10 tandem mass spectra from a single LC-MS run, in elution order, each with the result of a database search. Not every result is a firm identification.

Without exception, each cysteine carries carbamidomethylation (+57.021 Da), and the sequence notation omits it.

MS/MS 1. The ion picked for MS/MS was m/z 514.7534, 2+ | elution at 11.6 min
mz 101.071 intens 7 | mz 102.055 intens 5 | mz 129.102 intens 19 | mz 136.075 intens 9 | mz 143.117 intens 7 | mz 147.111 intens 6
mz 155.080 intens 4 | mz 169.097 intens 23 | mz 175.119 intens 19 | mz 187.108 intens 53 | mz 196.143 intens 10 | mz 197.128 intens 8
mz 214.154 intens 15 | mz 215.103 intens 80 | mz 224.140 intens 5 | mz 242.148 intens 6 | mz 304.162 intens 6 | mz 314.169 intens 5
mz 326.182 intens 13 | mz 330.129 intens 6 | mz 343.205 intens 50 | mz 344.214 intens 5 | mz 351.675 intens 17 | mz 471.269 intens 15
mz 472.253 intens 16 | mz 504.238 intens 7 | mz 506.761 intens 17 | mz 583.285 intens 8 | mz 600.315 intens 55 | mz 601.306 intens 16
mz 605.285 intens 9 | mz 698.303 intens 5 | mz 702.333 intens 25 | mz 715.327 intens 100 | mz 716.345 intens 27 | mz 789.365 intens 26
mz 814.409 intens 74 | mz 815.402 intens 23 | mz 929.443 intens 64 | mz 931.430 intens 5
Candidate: VDVDQQ[+0.9840]PAR
Confidence: 85%
Other candidates: VDVDQ[+0.9840]QPAR, 15%
Modified residues: deamidation on Q6
Elemental formula: C42H69N13O17
Mass error: -1.2 ppm
Explained intensity: 66%
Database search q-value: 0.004
Annotation for the leading candidate:
mz 101.071 intens 7 (immonium Q) | mz 102.055 intens 5 (?) | mz 129.102 intens 19 (?) | mz 136.075 intens 9 (?) | mz 143.117 intens 7 (?) | mz 147.111 intens 6 (?)
mz 155.080 intens 4 (?) | mz 169.097 intens 23 (int PA) | mz 175.119 intens 19 (y1+) | mz 187.108 intens 53 (a2+) | mz 196.143 intens 10 (?) | mz 197.128 intens 8 (?)
mz 214.154 intens 15 (?) | mz 215.103 intens 80 (b2+) | mz 224.140 intens 5 (?) | mz 242.148 intens 6 (?) | mz 304.162 intens 6 (?) | mz 314.169 intens 5 (b3+)
mz 326.182 intens 13 (y3-NH3+) | mz 330.129 intens 6 (int DVD) | mz 343.205 intens 50 (y3+) | mz 344.214 intens 5 (?) | mz 351.675 intens 17 (?) | mz 471.269 intens 15 (?)
mz 472.253 intens 16 (y4+) | mz 504.238 intens 7 (?) | mz 506.761 intens 17 (?) | mz 583.285 intens 8 (y5-NH3+) | mz 600.315 intens 55 (y5+) | mz 601.306 intens 16 (?)
mz 605.285 intens 9 (?) | mz 698.303 intens 5 (y6-NH3+) | mz 702.333 intens 25 (?) | mz 715.327 intens 100 (y6+) | mz 716.345 intens 27 (?) | mz 789.365 intens 26 (?)
mz 814.409 intens 74 (y7+) | mz 815.402 intens 23 (?) | mz 929.443 intens 64 (y8+) | mz 931.430 intens 5 (?)

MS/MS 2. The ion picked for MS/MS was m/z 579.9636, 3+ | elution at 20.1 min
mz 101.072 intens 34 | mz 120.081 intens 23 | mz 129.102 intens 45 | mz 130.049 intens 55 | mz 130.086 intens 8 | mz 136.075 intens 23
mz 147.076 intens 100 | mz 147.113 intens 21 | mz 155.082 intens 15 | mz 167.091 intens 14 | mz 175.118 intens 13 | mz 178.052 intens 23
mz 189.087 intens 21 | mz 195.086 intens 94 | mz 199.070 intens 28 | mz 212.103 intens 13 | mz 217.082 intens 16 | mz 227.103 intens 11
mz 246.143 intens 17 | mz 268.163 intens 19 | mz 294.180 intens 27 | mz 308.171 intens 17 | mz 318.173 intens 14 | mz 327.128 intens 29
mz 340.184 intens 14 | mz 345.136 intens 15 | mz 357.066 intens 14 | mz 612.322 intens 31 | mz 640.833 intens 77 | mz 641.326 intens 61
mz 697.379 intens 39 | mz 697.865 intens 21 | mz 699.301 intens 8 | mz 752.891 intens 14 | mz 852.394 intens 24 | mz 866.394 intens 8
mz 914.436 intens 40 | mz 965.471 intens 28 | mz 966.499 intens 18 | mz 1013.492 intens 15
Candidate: DTQIGPLVSKEQ[+0.9840]HER
Confidence: 90%
Modified residues: deamidation on Q12
Elemental formula: C73H120N22O27
Mass error: -0.2 ppm
Explained intensity: 36%
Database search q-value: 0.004
Annotation:
mz 101.072 intens 34 (immonium Q) | mz 120.081 intens 23 (?) | mz 129.102 intens 45 (?) | mz 130.049 intens 55 (?) | mz 130.086 intens 8 (?) | mz 136.075 intens 23 (?)
mz 147.076 intens 100 (?) | mz 147.113 intens 21 (?) | mz 155.082 intens 15 (?) | mz 167.091 intens 14 (?) | mz 175.118 intens 13 (y1+) | mz 178.052 intens 23 (?)
mz 189.087 intens 21 (a2+) | mz 195.086 intens 94 (?) | mz 199.070 intens 28 (b2-H2O+) | mz 212.103 intens 13 (?) | mz 217.082 intens 16 (b2+) | mz 227.103 intens 11 (?)
mz 246.143 intens 17 (?) | mz 268.163 intens 19 (int IGP) | mz 294.180 intens 27 (?) | mz 308.171 intens 17 (?) | mz 318.173 intens 14 (?) | mz 327.128 intens 29 (b3-H2O+)
mz 340.184 intens 14 (?) | mz 345.136 intens 15 (b3+) | mz 357.066 intens 14 (?) | mz 612.322 intens 31 (y10++) | mz 640.833 intens 77 (y11++) | mz 641.326 intens 61 (?)
mz 697.379 intens 39 (y12++) | mz 697.865 intens 21 (?) | mz 699.301 intens 8 (y5+) | mz 752.891 intens 14 (y13-NH3++) | mz 852.394 intens 24 (?) | mz 866.394 intens 8 (?)
mz 914.436 intens 40 (y7+) | mz 965.471 intens 28 (?) | mz 966.499 intens 18 (?) | mz 1013.492 intens 15 (y8+)

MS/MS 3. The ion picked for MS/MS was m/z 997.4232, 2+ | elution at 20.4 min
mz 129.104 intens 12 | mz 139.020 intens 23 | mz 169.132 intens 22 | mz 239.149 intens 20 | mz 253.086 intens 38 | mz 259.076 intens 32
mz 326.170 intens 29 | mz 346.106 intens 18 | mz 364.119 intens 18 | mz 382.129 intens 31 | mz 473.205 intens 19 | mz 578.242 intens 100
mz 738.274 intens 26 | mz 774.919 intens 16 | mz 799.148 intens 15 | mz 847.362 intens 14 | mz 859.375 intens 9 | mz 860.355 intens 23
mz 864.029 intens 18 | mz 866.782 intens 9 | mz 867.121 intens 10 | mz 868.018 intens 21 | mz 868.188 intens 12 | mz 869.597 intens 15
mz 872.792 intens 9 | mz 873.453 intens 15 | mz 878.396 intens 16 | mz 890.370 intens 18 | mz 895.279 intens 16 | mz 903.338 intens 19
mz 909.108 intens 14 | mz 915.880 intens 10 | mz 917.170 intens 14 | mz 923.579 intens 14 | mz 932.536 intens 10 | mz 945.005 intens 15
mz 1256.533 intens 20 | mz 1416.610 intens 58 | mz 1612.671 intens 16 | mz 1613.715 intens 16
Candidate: KQPSDLEEEEACPVEM[+15.9949]S
Confidence: 75%
Other candidates: none of these, 25%
Annotation:
mz 129.104 intens 12 (?) | mz 139.020 intens 23 (?) | mz 169.132 intens 22 (?) | mz 239.149 intens 20 (b2-H2O+) | mz 253.086 intens 38 (y2+) | mz 259.076 intens 32 (?)
mz 326.170 intens 29 (int PVE) | mz 346.106 intens 18 (?) | mz 364.119 intens 18 (y3-H2O+) | mz 382.129 intens 31 (y3+) | mz 473.205 intens 19 (int PVEM[+15.9949]) | mz 578.242 intens 100 (y5+)
mz 738.274 intens 26 (y6+) | mz 774.919 intens 16 (?) | mz 799.148 intens 15 (?) | mz 847.362 intens 14 (?) | mz 859.375 intens 9 (?) | mz 860.355 intens 23 (?)
mz 864.029 intens 18 (?) | mz 866.782 intens 9 (?) | mz 867.121 intens 10 (?) | mz 868.018 intens 21 (?) | mz 868.188 intens 12 (?) | mz 869.597 intens 15 (?)
mz 872.792 intens 9 (?) | mz 873.453 intens 15 (?) | mz 878.396 intens 16 (?) | mz 890.370 intens 18 (?) | mz 895.279 intens 16 (?) | mz 903.338 intens 19 (?)
mz 909.108 intens 14 (?) | mz 915.880 intens 10 (?) | mz 917.170 intens 14 (?) | mz 923.579 intens 14 (?) | mz 932.536 intens 10 (?) | mz 945.005 intens 15 (?)
mz 1256.533 intens 20 (?) | mz 1416.610 intens 58 (b12+) | mz 1612.671 intens 16 (?) | mz 1613.715 intens 16 (?)

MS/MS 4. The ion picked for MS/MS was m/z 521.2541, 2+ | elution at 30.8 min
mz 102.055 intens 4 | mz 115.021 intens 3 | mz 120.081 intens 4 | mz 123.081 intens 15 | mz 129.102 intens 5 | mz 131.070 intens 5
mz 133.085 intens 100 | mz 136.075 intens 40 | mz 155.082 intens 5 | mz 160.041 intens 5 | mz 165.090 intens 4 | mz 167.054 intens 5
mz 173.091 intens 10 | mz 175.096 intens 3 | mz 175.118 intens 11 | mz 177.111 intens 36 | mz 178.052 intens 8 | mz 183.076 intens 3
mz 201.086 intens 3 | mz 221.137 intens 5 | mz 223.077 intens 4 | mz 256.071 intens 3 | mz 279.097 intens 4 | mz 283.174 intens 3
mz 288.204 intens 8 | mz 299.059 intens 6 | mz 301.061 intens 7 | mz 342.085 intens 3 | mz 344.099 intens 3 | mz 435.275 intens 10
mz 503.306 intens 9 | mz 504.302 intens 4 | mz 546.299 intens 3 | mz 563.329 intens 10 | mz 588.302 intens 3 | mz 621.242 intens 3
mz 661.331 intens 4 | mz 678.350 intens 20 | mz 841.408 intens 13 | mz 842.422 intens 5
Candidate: EAYN[+0.9840]QFLR
Confidence: 98%
Modified residues: deamidation on N4
Elemental formula: C47H68N12O15
Mass error: +0.9 ppm
Explained intensity: 36%
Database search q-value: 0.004
Annotation:
mz 102.055 intens 4 (a1+) | mz 115.021 intens 3 (?) | mz 120.081 intens 4 (immonium F) | mz 123.081 intens 15 (?) | mz 129.102 intens 5 (?) | mz 131.070 intens 5 (?)
mz 133.085 intens 100 (?) | mz 136.075 intens 40 (immonium Y) | mz 155.082 intens 5 (?) | mz 160.041 intens 5 (?) | mz 165.090 intens 4 (?) | mz 167.054 intens 5 (?)
mz 173.091 intens 10 (a2+) | mz 175.096 intens 3 (?) | mz 175.118 intens 11 (y1+) | mz 177.111 intens 36 (?) | mz 178.052 intens 8 (?) | mz 183.076 intens 3 (b2-H2O+)
mz 201.086 intens 3 (b2+) | mz 221.137 intens 5 (?) | mz 223.077 intens 4 (?) | mz 256.071 intens 3 (?) | mz 279.097 intens 4 (?) | mz 283.174 intens 3 (?)
mz 288.204 intens 8 (y2+) | mz 299.059 intens 6 (?) | mz 301.061 intens 7 (?) | mz 342.085 intens 3 (?) | mz 344.099 intens 3 (?) | mz 435.275 intens 10 (y3+)
mz 503.306 intens 9 (?) | mz 504.302 intens 4 (?) | mz 546.299 intens 3 (y4-NH3+) | mz 563.329 intens 10 (y4+) | mz 588.302 intens 3 (?) | mz 621.242 intens 3 (?)
mz 661.331 intens 4 (y5-NH3+) | mz 678.350 intens 20 (y5+) | mz 841.408 intens 13 (y6+) | mz 842.422 intens 5 (?)

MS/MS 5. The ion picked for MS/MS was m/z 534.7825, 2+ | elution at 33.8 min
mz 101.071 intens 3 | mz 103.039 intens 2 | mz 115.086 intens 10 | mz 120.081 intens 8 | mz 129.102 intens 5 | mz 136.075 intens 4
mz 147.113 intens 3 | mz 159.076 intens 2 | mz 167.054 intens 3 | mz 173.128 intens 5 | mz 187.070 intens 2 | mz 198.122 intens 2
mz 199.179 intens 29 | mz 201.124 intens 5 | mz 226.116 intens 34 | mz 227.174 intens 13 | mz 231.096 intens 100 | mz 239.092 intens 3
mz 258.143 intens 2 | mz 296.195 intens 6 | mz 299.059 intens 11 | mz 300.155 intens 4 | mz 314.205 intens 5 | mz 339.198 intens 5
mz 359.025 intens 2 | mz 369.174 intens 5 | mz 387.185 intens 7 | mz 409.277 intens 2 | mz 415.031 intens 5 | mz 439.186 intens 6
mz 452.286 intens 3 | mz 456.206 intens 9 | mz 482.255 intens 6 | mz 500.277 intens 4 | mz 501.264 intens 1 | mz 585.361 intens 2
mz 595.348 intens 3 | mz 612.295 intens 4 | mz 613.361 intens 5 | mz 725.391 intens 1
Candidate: LISIGEPQPD
Confidence: 75%
Other candidates: none of these, 25%
Annotation:
mz 101.071 intens 3 (immonium Q) | mz 103.039 intens 2 (?) | mz 115.086 intens 10 (?) | mz 120.081 intens 8 (?) | mz 129.102 intens 5 (?) | mz 136.075 intens 4 (?)
mz 147.113 intens 3 (?) | mz 159.076 intens 2 (int GE-CO) | mz 167.054 intens 3 (?) | mz 173.128 intens 5 (int IS-CO) | mz 187.070 intens 2 (int GE) | mz 198.122 intens 2 (int PQ-CO)
mz 199.179 intens 29 (a2+) | mz 201.124 intens 5 (int IS) | mz 226.116 intens 34 (int PQ) | mz 227.174 intens 13 (b2+) | mz 231.096 intens 100 (y2+) | mz 239.092 intens 3 (?)
mz 258.143 intens 2 (int SIG) | mz 296.195 intens 6 (b3-H2O+) | mz 299.059 intens 11 (?) | mz 300.155 intens 4 (int IGE) | mz 314.205 intens 5 (b3+) | mz 339.198 intens 5 (?)
mz 359.025 intens 2 (?) | mz 369.174 intens 5 (?) | mz 387.185 intens 7 (int SIGE) | mz 409.277 intens 2 (b4-H2O+) | mz 415.031 intens 5 (?) | mz 439.186 intens 6 (?)
mz 452.286 intens 3 (?) | mz 456.206 intens 9 (y4+) | mz 482.255 intens 6 (?) | mz 500.277 intens 4 (?) | mz 501.264 intens 1 (?) | mz 585.361 intens 2 (?)
mz 595.348 intens 3 (b6-H2O+) | mz 612.295 intens 4 (?) | mz 613.361 intens 5 (?) | mz 725.391 intens 1 (?)

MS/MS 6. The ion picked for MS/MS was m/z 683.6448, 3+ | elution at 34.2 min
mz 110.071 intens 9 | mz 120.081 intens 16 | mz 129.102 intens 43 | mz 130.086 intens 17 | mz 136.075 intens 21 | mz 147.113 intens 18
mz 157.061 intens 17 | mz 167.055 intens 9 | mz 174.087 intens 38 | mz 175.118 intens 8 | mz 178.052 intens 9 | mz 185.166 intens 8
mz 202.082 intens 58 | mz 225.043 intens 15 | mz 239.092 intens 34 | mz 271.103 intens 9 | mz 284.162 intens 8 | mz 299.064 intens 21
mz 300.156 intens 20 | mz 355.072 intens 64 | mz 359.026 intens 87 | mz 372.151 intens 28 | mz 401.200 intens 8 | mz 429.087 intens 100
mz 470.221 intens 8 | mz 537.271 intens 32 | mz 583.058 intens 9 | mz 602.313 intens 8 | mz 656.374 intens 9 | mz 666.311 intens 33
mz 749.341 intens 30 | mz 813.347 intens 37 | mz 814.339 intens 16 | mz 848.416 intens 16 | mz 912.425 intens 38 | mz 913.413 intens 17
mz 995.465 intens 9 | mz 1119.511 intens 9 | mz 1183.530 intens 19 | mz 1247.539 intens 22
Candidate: NSSTIDALSTM[+15.9949]VM[+31.9898]EGSMVK
Confidence: 20%
Other candidates: NSSTIDALSTM[+15.9949]VMEGSM[+31.9898]VK, 10%; NSSTIDALSTMVM[+31.9898]EGSM[+15.9949]VK, 5%; none of these, 65%
Annotation for the leading candidate:
mz 110.071 intens 9 (?) | mz 120.081 intens 16 (?) | mz 129.102 intens 43 (y1-H2O+) | mz 130.086 intens 17 (y1-NH3+) | mz 136.075 intens 21 (?) | mz 147.113 intens 18 (y1+)
mz 157.061 intens 17 (?) | mz 167.055 intens 9 (?) | mz 174.087 intens 38 (a2+) | mz 175.118 intens 8 (?) | mz 178.052 intens 9 (?) | mz 185.166 intens 8 (?)
mz 202.082 intens 58 (b2+) | mz 225.043 intens 15 (?) | mz 239.092 intens 34 (?) | mz 271.103 intens 9 (b3-H2O+) | mz 284.162 intens 8 (?) | mz 299.064 intens 21 (?)
mz 300.156 intens 20 (int IDA) | mz 355.072 intens 64 (?) | mz 359.026 intens 87 (?) | mz 372.151 intens 28 (b4-H2O+) | mz 401.200 intens 8 (?) | mz 429.087 intens 100 (?)
mz 470.221 intens 8 (?) | mz 537.271 intens 32 (?) | mz 583.058 intens 9 (?) | mz 602.313 intens 8 (?) | mz 656.374 intens 9 (?) | mz 666.311 intens 33 (?)
mz 749.341 intens 30 (?) | mz 813.347 intens 37 (y7+) | mz 814.339 intens 16 (?) | mz 848.416 intens 16 (?) | mz 912.425 intens 38 (y8+) | mz 913.413 intens 17 (?)
mz 995.465 intens 9 (?) | mz 1119.511 intens 9 (b11-H2O+) | mz 1183.530 intens 19 (y11-CH4SO+) | mz 1247.539 intens 22 (y11+)

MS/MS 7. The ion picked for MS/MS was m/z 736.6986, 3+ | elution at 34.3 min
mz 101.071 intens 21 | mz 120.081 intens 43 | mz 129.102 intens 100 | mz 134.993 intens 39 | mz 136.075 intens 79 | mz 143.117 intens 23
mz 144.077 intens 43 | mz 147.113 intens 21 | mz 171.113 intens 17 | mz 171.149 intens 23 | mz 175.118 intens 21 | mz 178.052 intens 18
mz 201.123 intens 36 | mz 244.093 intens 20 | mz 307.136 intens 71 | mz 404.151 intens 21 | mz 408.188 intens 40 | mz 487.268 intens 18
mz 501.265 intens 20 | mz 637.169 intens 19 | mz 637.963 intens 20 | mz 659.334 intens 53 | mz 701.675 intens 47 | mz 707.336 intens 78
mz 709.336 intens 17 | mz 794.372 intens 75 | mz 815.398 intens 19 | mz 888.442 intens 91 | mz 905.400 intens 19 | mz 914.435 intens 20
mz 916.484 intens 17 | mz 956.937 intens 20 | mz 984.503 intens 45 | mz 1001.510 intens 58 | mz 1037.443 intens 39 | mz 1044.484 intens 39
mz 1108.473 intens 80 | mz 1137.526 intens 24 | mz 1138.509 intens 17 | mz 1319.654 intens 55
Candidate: DKTSNITQLVADQSGQ[+0.9840]IM[+15.9949]NK
Confidence: 80%
Other candidates: DKTSNITQLVADQSGQIM[+15.9949]N[+0.9840]K, 5%; none of these, 15%
Annotation for the leading candidate:
mz 101.071 intens 21 (immonium Q) | mz 120.081 intens 43 (?) | mz 129.102 intens 100 (y1-H2O+) | mz 134.993 intens 39 (?) | mz 136.075 intens 79 (?) | mz 143.117 intens 23 (int VA-CO)
mz 144.077 intens 43 (?) | mz 147.113 intens 21 (y1+) | mz 171.113 intens 17 (int VA) | mz 171.149 intens 23 (?) | mz 175.118 intens 21 (?) | mz 178.052 intens 18 (?)
mz 201.123 intens 36 (?) | mz 244.093 intens 20 (int DQ) | mz 307.136 intens 71 (?) | mz 404.151 intens 21 (?) | mz 408.188 intens 40 (y3+) | mz 487.268 intens 18 (?)
mz 501.265 intens 20 (b9++) | mz 637.169 intens 19 (?) | mz 637.963 intens 20 (?) | mz 659.334 intens 53 (b6+) | mz 701.675 intens 47 (?) | mz 707.336 intens 78 (y6+)
mz 709.336 intens 17 (?) | mz 794.372 intens 75 (y7+) | mz 815.398 intens 19 (?) | mz 888.442 intens 91 (b8+) | mz 905.400 intens 19 (y8-NH3+) | mz 914.435 intens 20 (?)
mz 916.484 intens 17 (?) | mz 956.937 intens 20 (?) | mz 984.503 intens 45 (b9-NH3+) | mz 1001.510 intens 58 (b9+) | mz 1037.443 intens 39 (y9+) | mz 1044.484 intens 39 (y10-CH4SO+)
mz 1108.473 intens 80 (y10+) | mz 1137.526 intens 24 (?) | mz 1138.509 intens 17 (?) | mz 1319.654 intens 55 (?)

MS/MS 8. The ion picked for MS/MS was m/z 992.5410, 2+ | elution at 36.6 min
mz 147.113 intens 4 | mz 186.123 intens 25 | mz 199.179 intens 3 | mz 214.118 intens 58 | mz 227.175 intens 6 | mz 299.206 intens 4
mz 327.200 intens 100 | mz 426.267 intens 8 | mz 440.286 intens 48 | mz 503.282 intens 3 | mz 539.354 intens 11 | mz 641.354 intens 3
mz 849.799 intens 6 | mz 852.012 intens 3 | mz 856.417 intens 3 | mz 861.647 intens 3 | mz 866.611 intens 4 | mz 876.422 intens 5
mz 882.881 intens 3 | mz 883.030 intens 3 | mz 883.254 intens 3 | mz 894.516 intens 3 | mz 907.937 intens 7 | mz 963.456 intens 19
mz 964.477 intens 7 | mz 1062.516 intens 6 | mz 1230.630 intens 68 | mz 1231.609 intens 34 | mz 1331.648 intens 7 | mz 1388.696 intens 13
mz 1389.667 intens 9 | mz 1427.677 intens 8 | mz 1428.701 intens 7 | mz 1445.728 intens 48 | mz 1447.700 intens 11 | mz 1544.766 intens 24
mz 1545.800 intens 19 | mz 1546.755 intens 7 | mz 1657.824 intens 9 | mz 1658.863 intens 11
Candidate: NVIIVGGTPAVSSNTANQ[+0.9840]IK
Confidence: 50%
Other candidates: NVIIVGGTPAVSSNTAN[+0.9840]QIK, 40%; none of these, 10%
Annotation for the leading candidate:
mz 147.113 intens 4 (y1+) | mz 186.123 intens 25 (a2+) | mz 199.179 intens 3 (int II-CO) | mz 214.118 intens 58 (b2+) | mz 227.175 intens 6 (int II) | mz 299.206 intens 4 (a3+)
mz 327.200 intens 100 (b3+) | mz 426.267 intens 8 (?) | mz 440.286 intens 48 (b4+) | mz 503.282 intens 3 (y4+) | mz 539.354 intens 11 (b5+) | mz 641.354 intens 3 (?)
mz 849.799 intens 6 (?) | mz 852.012 intens 3 (?) | mz 856.417 intens 3 (?) | mz 861.647 intens 3 (?) | mz 866.611 intens 4 (?) | mz 876.422 intens 5 (?)
mz 882.881 intens 3 (?) | mz 883.030 intens 3 (?) | mz 883.254 intens 3 (?) | mz 894.516 intens 3 (?) | mz 907.937 intens 7 (?) | mz 963.456 intens 19 (y9+)
mz 964.477 intens 7 (?) | mz 1062.516 intens 6 (?) | mz 1230.630 intens 68 (y12+) | mz 1231.609 intens 34 (?) | mz 1331.648 intens 7 (?) | mz 1388.696 intens 13 (y14+)
mz 1389.667 intens 9 (?) | mz 1427.677 intens 8 (?) | mz 1428.701 intens 7 (y15-NH3+) | mz 1445.728 intens 48 (y15+) | mz 1447.700 intens 11 (?) | mz 1544.766 intens 24 (y16+)
mz 1545.800 intens 19 (?) | mz 1546.755 intens 7 (?) | mz 1657.824 intens 9 (?) | mz 1658.863 intens 11 (?)

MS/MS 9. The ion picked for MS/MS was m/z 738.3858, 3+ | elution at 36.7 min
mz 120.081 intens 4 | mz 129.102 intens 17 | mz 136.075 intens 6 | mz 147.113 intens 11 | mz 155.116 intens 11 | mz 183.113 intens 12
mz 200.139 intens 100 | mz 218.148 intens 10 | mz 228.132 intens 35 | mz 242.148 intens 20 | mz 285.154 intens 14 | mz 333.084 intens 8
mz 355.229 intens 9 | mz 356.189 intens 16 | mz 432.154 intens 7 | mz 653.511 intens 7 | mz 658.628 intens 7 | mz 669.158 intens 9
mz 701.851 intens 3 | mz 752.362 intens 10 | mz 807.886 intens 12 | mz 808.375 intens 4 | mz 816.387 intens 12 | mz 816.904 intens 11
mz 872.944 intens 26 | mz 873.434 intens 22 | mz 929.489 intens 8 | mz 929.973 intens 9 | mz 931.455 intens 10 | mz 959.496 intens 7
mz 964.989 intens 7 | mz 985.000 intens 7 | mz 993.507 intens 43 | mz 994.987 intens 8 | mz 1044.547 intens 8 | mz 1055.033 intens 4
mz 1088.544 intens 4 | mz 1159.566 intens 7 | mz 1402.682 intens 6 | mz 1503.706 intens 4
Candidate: NIGAILQTDQAEADKNIAQ[+0.9840]AK
Confidence: 55%
Other candidates: NIGAILQTDQAEADKN[+0.9840]IAQAK, 40%
Annotation for the leading candidate:
mz 120.081 intens 4 (?) | mz 129.102 intens 17 (y1-H2O+) | mz 136.075 intens 6 (?) | mz 147.113 intens 11 (y1+) | mz 155.116 intens 11 (?) | mz 183.113 intens 12 (?)
mz 200.139 intens 100 (a2+) | mz 218.148 intens 10 (y2+) | mz 228.132 intens 35 (b2+) | mz 242.148 intens 20 (int LQ) | mz 285.154 intens 14 (b3+) | mz 333.084 intens 8 (?)
mz 355.229 intens 9 (int ILQ) | mz 356.189 intens 16 (b4+) | mz 432.154 intens 7 (?) | mz 653.511 intens 7 (?) | mz 658.628 intens 7 (?) | mz 669.158 intens 9 (?)
mz 701.851 intens 3 (y13++) | mz 752.362 intens 10 (y14++) | mz 807.886 intens 12 (y15-NH3++) | mz 808.375 intens 4 (?) | mz 816.387 intens 12 (y15++) | mz 816.904 intens 11 (?)
mz 872.944 intens 26 (y16++) | mz 873.434 intens 22 (?) | mz 929.489 intens 8 (y17++) | mz 929.973 intens 9 (?) | mz 931.455 intens 10 (?) | mz 959.496 intens 7 (y9+)
mz 964.989 intens 7 (y18++) | mz 985.000 intens 7 (y19-NH3++) | mz 993.507 intens 43 (y19++) | mz 994.987 intens 8 (?) | mz 1044.547 intens 8 (?) | mz 1055.033 intens 4 (?)
mz 1088.544 intens 4 (y10+) | mz 1159.566 intens 7 (y11+) | mz 1402.682 intens 6 (y13+) | mz 1503.706 intens 4 (y14+)

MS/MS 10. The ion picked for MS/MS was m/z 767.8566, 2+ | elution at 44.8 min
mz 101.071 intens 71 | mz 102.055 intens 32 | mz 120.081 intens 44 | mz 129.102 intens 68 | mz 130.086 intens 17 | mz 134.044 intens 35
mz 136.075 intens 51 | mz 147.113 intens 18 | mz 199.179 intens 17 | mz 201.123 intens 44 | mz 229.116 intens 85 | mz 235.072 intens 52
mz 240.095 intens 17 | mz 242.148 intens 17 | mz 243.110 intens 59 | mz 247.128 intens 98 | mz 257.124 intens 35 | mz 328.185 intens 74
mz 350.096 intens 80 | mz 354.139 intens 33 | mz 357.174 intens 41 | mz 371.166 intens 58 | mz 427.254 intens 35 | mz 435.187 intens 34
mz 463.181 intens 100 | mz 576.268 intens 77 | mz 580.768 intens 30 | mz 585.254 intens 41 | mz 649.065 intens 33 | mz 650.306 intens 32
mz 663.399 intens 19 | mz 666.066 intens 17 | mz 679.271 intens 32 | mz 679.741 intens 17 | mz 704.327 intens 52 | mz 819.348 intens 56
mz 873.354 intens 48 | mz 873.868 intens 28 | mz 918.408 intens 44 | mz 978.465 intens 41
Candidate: M[+15.9949]SDLLQDVNQQLD
Confidence: 99%
Modified residues: oxidation on M1
Elemental formula: C62H103N17O26S
Mass error: +0.4 ppm
Explained intensity: 52%
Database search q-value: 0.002
Annotation:
mz 101.071 intens 71 (immonium Q) | mz 102.055 intens 32 (?) | mz 120.081 intens 44 (?) | mz 129.102 intens 68 (?) | mz 130.086 intens 17 (?) | mz 134.044 intens 35 (y1+)
mz 136.075 intens 51 (?) | mz 147.113 intens 18 (?) | mz 199.179 intens 17 (?) | mz 201.123 intens 44 (?) | mz 229.116 intens 85 (y2-H2O+) | mz 235.072 intens 52 (b2+)
mz 240.095 intens 17 (?) | mz 242.148 intens 17 (int LQ) | mz 243.110 intens 59 (?) | mz 247.128 intens 98 (y2+) | mz 257.124 intens 35 (int QQ) | mz 328.185 intens 74 (?)
mz 350.096 intens 80 (b3+) | mz 354.139 intens 33 (?) | mz 357.174 intens 41 (y3-H2O+) | mz 371.166 intens 58 (int NQQ) | mz 427.254 intens 35 (?) | mz 435.187 intens 34 (a4+)
mz 463.181 intens 100 (b4+) | mz 576.268 intens 77 (b5+) | mz 580.768 intens 30 (?) | mz 585.254 intens 41 (?) | mz 649.065 intens 33 (?) | mz 650.306 intens 32 (?)
mz 663.399 intens 19 (?) | mz 666.066 intens 17 (?) | mz 679.271 intens 32 (?) | mz 679.741 intens 17 (?) | mz 704.327 intens 52 (b6+) | mz 819.348 intens 56 (b7+)
mz 873.354 intens 48 (?) | mz 873.868 intens 28 (?) | mz 918.408 intens 44 (b8+) | mz 978.465 intens 41 (?)

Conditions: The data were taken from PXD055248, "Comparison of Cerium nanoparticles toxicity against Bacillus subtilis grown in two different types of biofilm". The sample is from Bacillus subtilis. The study compares the proteome of Bacillus subtilis grown in two biofilm modes, pellicle biofilm and swarming, and the bacterial response to cerium oxide and SiO2 nanoparticles at high and low concentrations in each mode. Shotgun proteomics was used to find differences linked to growth mode, such as sporulation, and to nanoparticle exposure, such as iron homeostasis. Sample details: strain: NCIB3610. Peptides were produced with trypsin as the protease. Run on Q Exactive.